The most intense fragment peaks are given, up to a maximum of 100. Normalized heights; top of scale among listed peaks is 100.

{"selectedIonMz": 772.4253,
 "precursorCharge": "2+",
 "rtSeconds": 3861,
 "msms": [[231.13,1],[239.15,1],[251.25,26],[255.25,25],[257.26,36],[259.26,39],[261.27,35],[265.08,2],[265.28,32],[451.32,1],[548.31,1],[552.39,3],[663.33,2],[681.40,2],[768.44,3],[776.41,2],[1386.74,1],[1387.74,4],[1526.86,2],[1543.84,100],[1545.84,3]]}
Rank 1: [TMTpro]-NEDLSETK[TMTpro]
ID confidence: 0.70
Measured neutral mass: 1542.836 Da
Annotation: 1543.84: precursor+; 768.44: y4+; 663.33: b3+; 681.40: y3+; 776.41: b4+; 451.32: y1+

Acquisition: Source organism: Cricetulus griseus. Sample details: run type: fraction series; strain: CHO-K1 GS; material: cells; extract: tryptic peptides, high pH reversed-phase fraction; fraction: fraction 1. The protease here was trypsin. Data were collected on timsTOF Pro.